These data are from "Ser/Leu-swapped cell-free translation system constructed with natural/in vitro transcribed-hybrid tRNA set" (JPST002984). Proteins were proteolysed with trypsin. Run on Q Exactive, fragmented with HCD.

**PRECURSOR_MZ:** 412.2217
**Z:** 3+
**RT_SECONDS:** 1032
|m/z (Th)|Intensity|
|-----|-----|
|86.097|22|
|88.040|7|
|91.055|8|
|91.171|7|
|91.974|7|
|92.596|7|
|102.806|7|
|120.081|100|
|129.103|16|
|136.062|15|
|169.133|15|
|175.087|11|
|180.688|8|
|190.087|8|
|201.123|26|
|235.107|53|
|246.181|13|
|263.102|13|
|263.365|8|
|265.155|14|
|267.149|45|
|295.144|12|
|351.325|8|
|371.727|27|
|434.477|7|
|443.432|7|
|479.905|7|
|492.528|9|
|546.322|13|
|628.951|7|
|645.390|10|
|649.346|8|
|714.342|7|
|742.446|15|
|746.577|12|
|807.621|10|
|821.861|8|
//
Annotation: L/I immonium at 86.10, a(1) at 88.04, F immonium at 120.08, y(1)-18 at 129.10, a(2) at 235.11, y(2) at 246.18, b(2) at 263.10, y(5)-17^2 at 265.16, y(7)^2 at 371.73, y(5) at 546.32, y(6) at 645.39, y(7) at 742.45
Proposed sequence: DFDLPVGKDVK via the M+2 peak 0.99
PTMs: none
Elemental formula: C56H89N13O18
Calculated mass: 1231.6449 Da
Share of listed intensity explained: 53%
Observed mass: 1233.643 Da (M+2 peak)